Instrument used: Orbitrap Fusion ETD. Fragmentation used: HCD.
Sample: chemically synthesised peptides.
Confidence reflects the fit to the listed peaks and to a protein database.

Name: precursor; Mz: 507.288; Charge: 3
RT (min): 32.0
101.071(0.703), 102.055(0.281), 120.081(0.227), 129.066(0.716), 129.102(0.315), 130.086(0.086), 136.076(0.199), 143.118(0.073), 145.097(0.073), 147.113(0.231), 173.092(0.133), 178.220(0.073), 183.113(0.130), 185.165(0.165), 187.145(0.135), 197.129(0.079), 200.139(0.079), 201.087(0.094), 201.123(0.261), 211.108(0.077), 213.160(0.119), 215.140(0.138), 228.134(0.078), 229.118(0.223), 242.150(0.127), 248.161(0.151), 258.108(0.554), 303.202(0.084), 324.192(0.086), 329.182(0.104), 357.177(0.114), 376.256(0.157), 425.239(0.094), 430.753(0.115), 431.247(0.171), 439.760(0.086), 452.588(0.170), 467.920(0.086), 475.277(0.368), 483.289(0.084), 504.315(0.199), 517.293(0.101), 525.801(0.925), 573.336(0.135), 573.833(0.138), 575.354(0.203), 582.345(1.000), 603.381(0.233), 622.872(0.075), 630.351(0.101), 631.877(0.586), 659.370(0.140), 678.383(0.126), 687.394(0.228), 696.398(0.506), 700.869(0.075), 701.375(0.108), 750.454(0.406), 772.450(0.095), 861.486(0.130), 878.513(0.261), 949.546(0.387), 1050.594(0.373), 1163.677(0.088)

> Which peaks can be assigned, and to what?
* 147.113 = y1
* 248.161 = y2
* 376.256 = y3
* 504.315 = y4
* 603.381 = y5
* 750.454 = y6
* 878.513 = y7
* 439.760 = y7^2
* 949.546 = y8
* 475.277 = y8^2
* 1050.594 = y9
* 525.801 = y9^2
* 1163.677 = y10
* 582.345 = y10^2
* 631.877 = y11^2
* 696.398 = y12^2
* 129.066 = b2
* 258.108 = b3
* 357.177 = b4
* 129.102 = y1-18
* 130.086 = y1-17
* 861.486 = y7-17
* 430.753 = y7-18^2
* 431.247 = y7-17^2
* 517.293 = y9-17^2
* 573.336 = y10-18^2
* 573.833 = y10-17^2
* 622.872 = y11-18^2
* 101.071 = a2
* 329.182 = a4
* 145.097 = TA-28 internal
* 173.092 = TA internal
* 185.165 = VL-28 internal
* 187.145 = LT-28 internal
* 197.129 = LT-18 internal
* 200.139 = VQ-28 internal
* 201.087 = AE internal
* 201.123 = EV-28 internal
* 211.108 = EV-18 internal
* 213.160 = VL internal
* 215.140 = LT internal
* 228.134 = VQ internal
* 229.118 = EV internal
* 102.055 = imm E
* 120.081 = imm F

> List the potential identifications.
GAEVLTAQFVQKTK 99%

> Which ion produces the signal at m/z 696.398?
The m/z 696.398 peak is y12^2, meaning the last 12 residues (EVLTAQFVQKTK), charge 2+.

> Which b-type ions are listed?
b2, b3 and b4.